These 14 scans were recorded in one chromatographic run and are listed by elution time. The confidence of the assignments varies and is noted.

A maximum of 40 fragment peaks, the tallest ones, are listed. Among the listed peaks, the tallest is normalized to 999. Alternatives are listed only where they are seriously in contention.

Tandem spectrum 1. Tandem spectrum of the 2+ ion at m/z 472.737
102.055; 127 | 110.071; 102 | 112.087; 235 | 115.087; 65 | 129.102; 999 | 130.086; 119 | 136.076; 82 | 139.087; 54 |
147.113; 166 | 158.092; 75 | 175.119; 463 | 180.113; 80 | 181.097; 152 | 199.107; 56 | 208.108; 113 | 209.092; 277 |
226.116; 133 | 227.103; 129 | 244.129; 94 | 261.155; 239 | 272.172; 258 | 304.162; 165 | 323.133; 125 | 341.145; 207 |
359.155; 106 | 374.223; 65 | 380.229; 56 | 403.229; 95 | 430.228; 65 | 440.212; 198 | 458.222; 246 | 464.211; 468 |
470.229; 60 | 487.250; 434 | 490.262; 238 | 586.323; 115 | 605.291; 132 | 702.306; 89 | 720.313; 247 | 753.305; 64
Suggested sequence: (fo)-SDKVPENK, 0.85; alternatively none of these, 0.15
Molecular formula: C39H65N11O16
Intensity explained: 44%
Backbone bonds with an ion: 4 of 7
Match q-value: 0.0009
Source protein: Coatomer subunit gamma-2 (COPG2, Q9UBF2)
Species: Homo sapiens
Fragment assignments: 102.055 [immonium E]; 129.102 [y1-18]; 130.086 [y1-17]; 147.113 [y1]; 244.129 [y4^2]; 261.155 [y2]; 341.145 [b3-18]; 359.155 [b3]; 430.228 [a4]; 440.212 [b4-18]; 458.222 [b4]; 470.229 [y4-17]; 487.250 [y4]; 586.323 [y5]

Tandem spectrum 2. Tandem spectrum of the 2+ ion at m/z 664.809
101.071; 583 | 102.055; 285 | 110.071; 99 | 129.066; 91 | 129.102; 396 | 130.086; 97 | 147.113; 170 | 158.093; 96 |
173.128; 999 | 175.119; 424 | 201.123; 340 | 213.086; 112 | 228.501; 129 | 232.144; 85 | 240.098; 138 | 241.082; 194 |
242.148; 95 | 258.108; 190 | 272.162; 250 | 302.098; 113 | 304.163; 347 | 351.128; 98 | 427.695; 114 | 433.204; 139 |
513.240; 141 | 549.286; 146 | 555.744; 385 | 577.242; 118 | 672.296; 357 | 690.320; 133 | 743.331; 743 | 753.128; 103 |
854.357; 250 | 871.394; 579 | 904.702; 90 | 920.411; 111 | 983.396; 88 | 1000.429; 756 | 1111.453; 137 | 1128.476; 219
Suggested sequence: SLQEQAD(-h2o)AAEER, 0.85; alternatively none of these, 0.15
Molecular formula: C53H85N17O23
Intensity explained: 70%
Backbone bonds with an ion: 8 of 11
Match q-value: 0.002
Source protein: Isoform 5 of Tropomyosin alpha-1 chain (TPM1, P09493-5)
Species: Homo sapiens
Fragment assignments: 101.071 [immonium Q]; 102.055 [immonium E]; 158.093 [y1-17]; 173.128 [a2]; 175.119 [y1]; 201.123 [b2]; 240.098 [AD(-h2o)A internal]; 242.148 [LQ internal]; 258.108 [QE internal]; 304.163 [y2]; 433.204 [y3]; 555.744 [y10-18^2]; 672.296 [y6]; 743.331 [y7]; 854.357 [y8-17]; 871.394 [y8]; 983.396 [y9-17]; 1000.429 [y9]; 1111.453 [y10-17]

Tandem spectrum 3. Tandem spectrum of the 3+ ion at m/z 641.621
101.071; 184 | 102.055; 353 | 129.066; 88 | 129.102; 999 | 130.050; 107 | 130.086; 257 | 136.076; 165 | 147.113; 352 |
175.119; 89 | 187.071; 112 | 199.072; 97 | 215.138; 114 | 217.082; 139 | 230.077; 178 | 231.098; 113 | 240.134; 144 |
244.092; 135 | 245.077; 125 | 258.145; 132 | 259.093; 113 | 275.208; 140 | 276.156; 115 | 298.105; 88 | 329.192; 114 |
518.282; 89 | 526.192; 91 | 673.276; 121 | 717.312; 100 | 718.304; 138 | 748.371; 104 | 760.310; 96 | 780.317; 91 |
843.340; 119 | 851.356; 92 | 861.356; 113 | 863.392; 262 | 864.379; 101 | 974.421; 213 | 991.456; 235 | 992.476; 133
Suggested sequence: KQGEDN(deam)STAQDTEELEK, 0.95
Molecular formula: C76H123N21O37
Intensity explained: 59%
Backbone bonds with an ion: 9 of 16
Source protein: Protein LYRIC (MTDH, Q86UE4)
Species: Homo sapiens
Fragment assignments: 101.071 [immonium Q]; 102.055 [immonium E]; 129.102 [y1-18]; 130.086 [y1-17]; 147.113 [y1]; 240.134 [b2-17]; 258.145 [y2-18]; 276.156 [y2]; 518.282 [y4]; 673.276 [b6]; 748.371 [y6]; 760.310 [b7]; 843.340 [b8-18]; 861.356 [b8]; 863.392 [y7]; 974.421 [y8-17]; 991.456 [y8]

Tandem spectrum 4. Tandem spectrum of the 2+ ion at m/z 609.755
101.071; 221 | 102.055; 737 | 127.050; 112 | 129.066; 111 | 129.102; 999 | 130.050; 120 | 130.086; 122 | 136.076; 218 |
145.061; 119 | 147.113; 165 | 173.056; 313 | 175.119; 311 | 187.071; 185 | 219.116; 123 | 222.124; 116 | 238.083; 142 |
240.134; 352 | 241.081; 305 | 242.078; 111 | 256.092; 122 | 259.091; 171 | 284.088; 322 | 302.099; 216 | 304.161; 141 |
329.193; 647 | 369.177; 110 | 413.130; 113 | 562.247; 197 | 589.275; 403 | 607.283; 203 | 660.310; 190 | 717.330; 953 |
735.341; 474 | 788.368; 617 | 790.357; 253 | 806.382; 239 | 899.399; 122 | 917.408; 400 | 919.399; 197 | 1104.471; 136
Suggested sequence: DGEEAGAYD(-h2o)GPR, 0.90
Molecular formula: C50H71N15O21
Intensity explained: 60%
Backbone bonds with an ion: 8 of 11
Source protein: Protein disulfide-isomerase A3 (PDIA3, P30101)
Species: Homo sapiens
Fragment assignments: 101.071 [AG-28 internal]; 102.055 [immonium E]; 129.066 [AG internal]; 136.076 [immonium Y]; 145.061 [a2]; 173.056 [b2]; 175.119 [y1]; 187.071 [GE internal]; 241.081 [EE-18 internal]; 259.091 [EE internal]; 284.088 [b3-18]; 302.099 [b3]; 329.193 [y3]; 413.130 [b4-18]; 589.275 [y5]; 660.310 [y6]; 717.330 [y7]; 788.368 [y8]; 899.399 [y9-18]; 917.408 [y9]

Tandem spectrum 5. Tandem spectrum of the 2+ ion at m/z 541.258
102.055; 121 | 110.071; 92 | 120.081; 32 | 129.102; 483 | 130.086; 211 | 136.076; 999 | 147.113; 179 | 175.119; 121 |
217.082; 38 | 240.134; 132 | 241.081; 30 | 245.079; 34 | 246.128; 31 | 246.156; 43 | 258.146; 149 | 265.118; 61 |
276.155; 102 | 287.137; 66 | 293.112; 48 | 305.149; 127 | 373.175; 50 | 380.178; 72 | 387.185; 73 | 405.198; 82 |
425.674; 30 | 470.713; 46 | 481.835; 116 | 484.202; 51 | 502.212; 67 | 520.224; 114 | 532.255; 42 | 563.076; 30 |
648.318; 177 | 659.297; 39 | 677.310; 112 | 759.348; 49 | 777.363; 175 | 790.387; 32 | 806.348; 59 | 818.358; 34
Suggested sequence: (fo)-IYEKDEEK, 0.90
Molecular formula: C47H72N10O19
Intensity explained: 80%
Backbone bonds with an ion: 7 of 7
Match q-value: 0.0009
Source protein: Glyoxalase domain-containing protein 4 (GLOD4, Q9HC38)
Species: Homo sapiens
Fragment assignments: 102.055 [immonium E]; 129.102 [y1-18]; 130.086 [y1-17]; 136.076 [immonium Y]; 147.113 [y1]; 258.146 [y2-18]; 265.118 [YE-28 internal]; 276.155 [y2]; 287.137 [b2-18]; 293.112 [YE internal]; 305.149 [b2]; 380.178 [y6-18^2]; 387.185 [y3-18]; 405.198 [y3]; 470.713 [y7^2]; 502.212 [y4-18]; 520.224 [y4]; 532.255 [precursor-18^2]; 648.318 [y5]; 659.297 [b5-18]; 677.310 [b5]; 759.348 [y6-18]; 777.363 [y6]; 806.348 [b6]

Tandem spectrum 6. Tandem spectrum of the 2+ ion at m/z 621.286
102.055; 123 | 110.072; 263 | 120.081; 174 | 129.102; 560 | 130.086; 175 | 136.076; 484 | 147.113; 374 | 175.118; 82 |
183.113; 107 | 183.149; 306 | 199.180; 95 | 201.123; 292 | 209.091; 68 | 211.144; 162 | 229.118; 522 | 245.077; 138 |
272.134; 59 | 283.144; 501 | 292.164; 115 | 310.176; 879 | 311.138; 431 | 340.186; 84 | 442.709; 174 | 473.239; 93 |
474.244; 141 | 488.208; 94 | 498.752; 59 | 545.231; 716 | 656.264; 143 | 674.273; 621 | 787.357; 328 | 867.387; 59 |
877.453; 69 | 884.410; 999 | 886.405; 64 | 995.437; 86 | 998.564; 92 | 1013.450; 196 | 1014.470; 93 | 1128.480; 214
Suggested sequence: IDEPLEGSED(-h2o)R, 0.85; alternatively none of these, 0.15
Molecular formula: C51H80N14O22
Intensity explained: 53%
Backbone bonds with an ion: 9 of 10
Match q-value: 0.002
Source protein: Heterogeneous nuclear ribonucleoprotein K (HNRNPK, P61978)
Species: Homo sapiens
Fragment assignments: 102.055 [immonium E]; 175.118 [y1]; 183.149 [PL-28 internal]; 201.123 [a2]; 211.144 [PL internal]; 229.118 [b2]; 245.077 [DE internal]; 272.134 [y2]; 340.186 [EPL internal]; 442.709 [y8^2]; 488.208 [y4]; 545.231 [y5]; 656.264 [y6-18]; 674.273 [y6]; 787.357 [y7]; 867.387 [y8-17]; 884.410 [y8]; 995.437 [y9-18]; 1013.450 [y9]; 1128.480 [y10]

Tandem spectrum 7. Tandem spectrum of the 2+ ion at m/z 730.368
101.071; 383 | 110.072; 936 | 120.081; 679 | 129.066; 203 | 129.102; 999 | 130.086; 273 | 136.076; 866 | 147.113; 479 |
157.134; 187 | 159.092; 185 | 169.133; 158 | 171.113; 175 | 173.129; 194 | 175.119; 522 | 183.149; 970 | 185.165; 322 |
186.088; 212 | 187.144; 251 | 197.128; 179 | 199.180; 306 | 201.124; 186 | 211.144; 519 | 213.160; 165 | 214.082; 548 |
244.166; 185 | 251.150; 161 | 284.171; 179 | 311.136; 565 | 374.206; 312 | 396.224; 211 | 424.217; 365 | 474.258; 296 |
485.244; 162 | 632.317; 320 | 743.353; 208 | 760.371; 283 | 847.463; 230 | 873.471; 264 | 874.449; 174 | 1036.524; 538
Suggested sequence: (fo)-GQPIYIQFSNHK, 0.90
Molecular formula: C67H98N18O19
Intensity explained: 72%
Backbone bonds with an ion: 9 of 11
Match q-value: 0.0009
Source protein: Polypyrimidine tract-binding protein 1 (PTBP1, P26599)
Species: Homo sapiens
Fragment assignments: 101.071 [immonium Q]; 110.072 [immonium H]; 120.081 [immonium F]; 129.102 [y1-18]; 130.086 [y1-17]; 136.076 [immonium Y]; 147.113 [y1]; 183.149 [PI-28 internal]; 186.088 [a2]; 211.144 [PI internal]; 214.082 [b2]; 284.171 [y2]; 311.136 [b3]; 374.206 [PIY internal]; 396.224 [a4]; 424.217 [b4]; 485.244 [y4]; 632.317 [y5]; 743.353 [y6-17]; 760.371 [y6]; 873.471 [y7]; 1036.524 [y8]

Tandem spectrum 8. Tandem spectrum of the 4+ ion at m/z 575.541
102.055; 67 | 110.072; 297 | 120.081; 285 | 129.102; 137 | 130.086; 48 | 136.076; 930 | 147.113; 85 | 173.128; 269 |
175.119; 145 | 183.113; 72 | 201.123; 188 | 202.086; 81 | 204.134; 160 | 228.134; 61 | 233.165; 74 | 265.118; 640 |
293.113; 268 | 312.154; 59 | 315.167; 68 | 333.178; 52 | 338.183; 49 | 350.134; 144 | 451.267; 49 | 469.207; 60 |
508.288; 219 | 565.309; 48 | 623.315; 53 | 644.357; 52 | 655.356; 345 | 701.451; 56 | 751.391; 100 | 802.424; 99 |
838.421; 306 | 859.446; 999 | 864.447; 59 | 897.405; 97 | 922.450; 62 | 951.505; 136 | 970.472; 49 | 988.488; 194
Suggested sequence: LNEQYEHASIHLW(kyn)DLLEGK, 0.35; alternatively none of these, 0.65
Fragment assignments: 102.055 [immonium E]; 110.072 [immonium H]; 129.102 [y1-18]; 130.086 [y1-17]; 136.076 [immonium Y]; 147.113 [y1]; 204.134 [y2]; 228.134 [b2]; 315.167 [y3-18]; 333.178 [y3]; 338.183 [SIH internal]; 451.267 [SIHL internal]; 864.447 [y7]

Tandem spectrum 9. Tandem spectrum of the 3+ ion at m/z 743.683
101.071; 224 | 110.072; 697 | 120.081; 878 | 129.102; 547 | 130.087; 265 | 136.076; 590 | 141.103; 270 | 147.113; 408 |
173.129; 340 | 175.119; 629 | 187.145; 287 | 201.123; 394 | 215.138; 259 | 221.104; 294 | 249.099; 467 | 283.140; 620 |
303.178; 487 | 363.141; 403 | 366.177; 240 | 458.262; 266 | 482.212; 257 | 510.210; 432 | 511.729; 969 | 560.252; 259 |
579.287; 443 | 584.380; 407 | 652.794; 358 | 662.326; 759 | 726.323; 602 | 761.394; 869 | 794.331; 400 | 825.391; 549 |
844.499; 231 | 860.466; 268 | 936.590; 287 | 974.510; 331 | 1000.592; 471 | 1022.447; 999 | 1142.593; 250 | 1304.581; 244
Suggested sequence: EHNFFHLDPAN(-nh3)VVM(ox)FEQR, 0.35; alternatively none of these, 0.65
Fragment assignments: 101.071 [immonium Q]; 110.072 [immonium H]; 120.081 [immonium F]; 175.119 [y1]; 249.099 [b2-18]; 303.178 [y2]; 363.141 [b3-18]; 366.177 [HLD internal]; 510.210 [b4-18]; 511.729 [b8-18^2]; 560.252 [b9-18^2]; 579.287 [y4]; 652.794 [y11^2]; 662.326 [y5-64]; 726.323 [y5]; 761.394 [y6-64]; 794.331 [b6-18]; 825.391 [y6]; 860.466 [y7-64]; 1022.447 [b8-18]; 1304.581 [y11]

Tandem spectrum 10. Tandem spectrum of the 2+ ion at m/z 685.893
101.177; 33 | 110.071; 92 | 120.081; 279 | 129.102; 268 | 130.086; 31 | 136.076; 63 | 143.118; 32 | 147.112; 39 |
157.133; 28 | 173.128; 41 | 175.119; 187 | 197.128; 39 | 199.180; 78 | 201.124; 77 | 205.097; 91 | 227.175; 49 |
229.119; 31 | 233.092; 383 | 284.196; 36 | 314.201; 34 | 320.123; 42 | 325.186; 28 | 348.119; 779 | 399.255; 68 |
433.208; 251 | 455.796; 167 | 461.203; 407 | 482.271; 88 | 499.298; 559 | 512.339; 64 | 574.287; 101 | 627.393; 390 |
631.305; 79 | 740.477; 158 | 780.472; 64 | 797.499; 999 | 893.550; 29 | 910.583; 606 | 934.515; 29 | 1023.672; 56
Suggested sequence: (fo)-GFDILGIKPVQR, 0.90
Molecular formula: C63H103N17O17
Intensity explained: 90%
Backbone bonds with an ion: 8 of 11
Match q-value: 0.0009
Source protein: Arginine--tRNA ligase, cytoplasmic (RARS1, P54136)
Species: Homo sapiens
Fragment assignments: 120.081 [immonium F]; 175.119 [y1]; 197.128 [PV internal]; 199.180 [IL-28 internal]; 201.124 [DI-28 internal]; 205.097 [a2]; 227.175 [IL internal]; 229.119 [DI internal]; 233.092 [b2]; 284.196 [ILG internal]; 320.123 [a3]; 325.186 [PVQ internal]; 348.119 [b3]; 399.255 [y7^2]; 433.208 [a4]; 455.796 [y8^2]; 461.203 [b4]; 482.271 [y4-17]; 499.298 [y4]; 512.339 [y9^2]; 574.287 [b5]; 627.393 [y5]; 631.305 [b6]; 740.477 [y6]; 780.472 [y7-17]; 797.499 [y7]; 893.550 [y8-17]; 910.583 [y8]; 1023.672 [y9]

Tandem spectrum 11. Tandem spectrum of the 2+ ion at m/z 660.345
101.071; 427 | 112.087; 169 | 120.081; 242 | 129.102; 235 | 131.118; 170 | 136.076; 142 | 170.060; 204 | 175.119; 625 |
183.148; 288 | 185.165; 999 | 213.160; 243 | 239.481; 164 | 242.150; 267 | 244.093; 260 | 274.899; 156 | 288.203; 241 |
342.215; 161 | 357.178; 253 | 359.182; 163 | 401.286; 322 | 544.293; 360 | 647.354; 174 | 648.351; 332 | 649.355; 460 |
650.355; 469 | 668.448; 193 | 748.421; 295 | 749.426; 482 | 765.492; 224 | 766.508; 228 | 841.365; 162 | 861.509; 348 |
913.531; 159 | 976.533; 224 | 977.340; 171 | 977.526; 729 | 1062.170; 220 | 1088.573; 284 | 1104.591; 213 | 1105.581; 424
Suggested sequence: VNEDM(ox)NAKLIR picked at isotope +1, 0.99
Molecular formula: C54H95N17O19S
Intensity explained: 23%
Backbone bonds with an ion: 6 of 10
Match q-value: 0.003
Source protein: Kinesin-like protein KIF14 (KIF14, Q15058)
Species: Homo sapiens
Fragment assignments: 112.087 [immonium R-17]; 175.119 [y1]; 288.203 [y2]; 401.286 [y3]; 544.293 [y9-18^2]; 861.509 [y7]; 976.533 [y8]; 1105.581 [y9]

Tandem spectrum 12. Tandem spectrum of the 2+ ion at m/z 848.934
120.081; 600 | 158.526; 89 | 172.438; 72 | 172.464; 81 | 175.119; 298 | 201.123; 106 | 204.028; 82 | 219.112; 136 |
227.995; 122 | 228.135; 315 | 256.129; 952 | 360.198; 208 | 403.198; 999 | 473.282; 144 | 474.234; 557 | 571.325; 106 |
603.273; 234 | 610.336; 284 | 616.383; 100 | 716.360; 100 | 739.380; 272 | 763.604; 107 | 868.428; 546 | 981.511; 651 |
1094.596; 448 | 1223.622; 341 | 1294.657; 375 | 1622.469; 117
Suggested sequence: (fo)-NLFAEIIEEHLANR, 0.90
Molecular formula: C75H117N21O24
Intensity explained: 88%
Backbone bonds with an ion: 11 of 13
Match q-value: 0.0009
Source protein: Histone PARylation factor 1 (HPF1, Q9NWY4)
Species: Homo sapiens
Fragment assignments: 120.081 [immonium F]; 175.119 [y1]; 219.112 [FA internal]; 228.135 [a2]; 256.129 [b2]; 360.198 [y3]; 403.198 [b3]; 473.282 [y4]; 474.234 [b4]; 603.273 [b5]; 610.336 [y5]; 716.360 [b6]; 739.380 [y6]; 868.428 [y7]; 981.511 [y8]; 1094.596 [y9]; 1223.622 [y10]; 1294.657 [y11]

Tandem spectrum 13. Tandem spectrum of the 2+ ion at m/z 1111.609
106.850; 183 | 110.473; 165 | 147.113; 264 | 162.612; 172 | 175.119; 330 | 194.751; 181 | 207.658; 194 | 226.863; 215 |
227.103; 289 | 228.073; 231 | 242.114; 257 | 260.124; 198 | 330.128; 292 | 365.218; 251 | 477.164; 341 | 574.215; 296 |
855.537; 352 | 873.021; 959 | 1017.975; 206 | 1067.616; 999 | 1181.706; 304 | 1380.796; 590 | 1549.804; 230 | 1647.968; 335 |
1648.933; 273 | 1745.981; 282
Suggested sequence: VDDM(ox)PPGISLLPDNILQVLR picked at isotope +1, 0.90
Molecular formula: C98H165N25O31S
Intensity explained: 50%
Backbone bonds with an ion: 6 of 19
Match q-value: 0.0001
Source protein: Neurobeachin-like protein 1 (NBEAL1, Q6ZS30)
Species: Homo sapiens
Fragment assignments: 175.119 [y1]; 330.128 [b3]; 365.218 [PPGI internal]; 477.164 [b4]; 574.215 [b5]; 855.537 [y7]; 873.021 [y16^2]; 1067.616 [y9]; 1647.968 [y15]

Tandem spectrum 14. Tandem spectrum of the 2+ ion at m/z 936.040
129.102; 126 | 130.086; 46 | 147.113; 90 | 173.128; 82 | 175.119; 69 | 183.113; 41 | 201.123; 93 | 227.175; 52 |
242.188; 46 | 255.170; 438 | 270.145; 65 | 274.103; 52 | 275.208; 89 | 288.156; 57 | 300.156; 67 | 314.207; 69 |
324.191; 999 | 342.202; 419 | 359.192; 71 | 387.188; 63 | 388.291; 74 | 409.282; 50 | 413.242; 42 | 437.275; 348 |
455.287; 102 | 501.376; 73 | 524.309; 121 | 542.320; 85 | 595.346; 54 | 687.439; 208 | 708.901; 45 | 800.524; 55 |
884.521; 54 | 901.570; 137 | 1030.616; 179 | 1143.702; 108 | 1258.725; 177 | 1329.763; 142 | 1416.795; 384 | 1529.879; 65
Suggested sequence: (fo)-ILSISADIETIGEILKK, 0.85; alternatively none of these, 0.15
Molecular formula: C84H147N19O28
Intensity explained: 97%
Backbone bonds with an ion: 14 of 16
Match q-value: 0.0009
Source protein: Heterogeneous nuclear ribonucleoprotein K (HNRNPK, P61978)
Species: Homo sapiens
Fragment assignments: 129.102 [y1-18]; 130.086 [y1-17]; 147.113 [y1]; 173.128 [LS-28 internal]; 183.113 [LS-18 internal]; 201.123 [LS internal]; 227.175 [a2]; 242.188 [LK internal]; 255.170 [b2]; 270.145 [SIS-18 internal]; 274.103 [SAD internal]; 275.208 [y2]; 288.156 [SIS internal]; 300.156 [ADI internal]; 314.207 [a3]; 324.191 [b3-18]; 342.202 [b3]; 359.192 [SISA internal]; 387.188 [ISAD internal]; 388.291 [y3]; 413.242 [IGEI internal]; 437.275 [b4-18]; 455.287 [b4]; 501.376 [y4]; 524.309 [b5-18]; 542.320 [b5]; 595.346 [b6-18]; 687.439 [y6]; 708.901 [y13^2]; 800.524 [y7]; 901.570 [y8]; 1030.616 [y9]; 1143.702 [y10]; 1258.725 [y11]; 1329.763 [y12]; 1416.795 [y13]; 1529.879 [y14]

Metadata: This sample is of Homo sapiens origin. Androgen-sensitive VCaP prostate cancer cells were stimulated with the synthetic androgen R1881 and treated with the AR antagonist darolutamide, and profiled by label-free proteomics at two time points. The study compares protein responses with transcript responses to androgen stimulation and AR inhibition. The sample: strain: VCaP; material: prostate cancer cell line. The digesting enzyme was trypsin. Acquired on Q Exactive Plus with HCD.